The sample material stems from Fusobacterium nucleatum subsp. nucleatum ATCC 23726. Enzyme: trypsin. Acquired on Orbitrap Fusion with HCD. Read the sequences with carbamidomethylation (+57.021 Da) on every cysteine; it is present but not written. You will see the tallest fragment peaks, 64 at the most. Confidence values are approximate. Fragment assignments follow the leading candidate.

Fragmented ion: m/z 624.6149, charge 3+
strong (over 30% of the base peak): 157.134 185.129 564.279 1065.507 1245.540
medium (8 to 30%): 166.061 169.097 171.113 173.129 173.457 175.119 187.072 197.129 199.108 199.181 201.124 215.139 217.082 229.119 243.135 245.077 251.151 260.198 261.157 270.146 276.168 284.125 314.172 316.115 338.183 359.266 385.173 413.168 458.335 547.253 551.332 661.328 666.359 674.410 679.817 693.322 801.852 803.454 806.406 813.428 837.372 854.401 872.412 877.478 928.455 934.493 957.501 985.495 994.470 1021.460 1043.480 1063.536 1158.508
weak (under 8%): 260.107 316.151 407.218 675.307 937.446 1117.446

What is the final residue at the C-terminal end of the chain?
K = lysine.

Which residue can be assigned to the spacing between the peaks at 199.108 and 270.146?
A gap of 71.038 fits alanine (A), residue mass 71.037.

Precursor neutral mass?
It is 1870.823 Da, since (m/z − 1.00728) × 3 gives that value.

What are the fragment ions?
171.113: a2
199.108: b2
270.146: b3
276.168: y4 2+
284.125: internal PAN[Deamidated]
316.115: internal AN[Deamidated]E
316.151: internal ISD
385.173: b4
407.218: y6 2+
413.168: internal PAN[Deamidated]E
551.332: y4
666.359: y5
679.817: y11 2+
801.852: y13 2+
813.428: y6
837.372: y14 2+
928.455: y7
1043.480: y8
1158.508: y9
1245.540: y10

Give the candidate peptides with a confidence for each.
* TPAN[Deamidated]EISDDDFDRFTK | 99%

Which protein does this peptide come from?
Lipoprotein (HMPREF0397_1998, D5RFL3), residues 88 to 103.

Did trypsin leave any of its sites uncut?
1: after R13.

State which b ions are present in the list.
b2, b3 and b4.

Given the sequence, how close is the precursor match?
Theory gives m/z 624.6146; the error is then +0.4 ppm.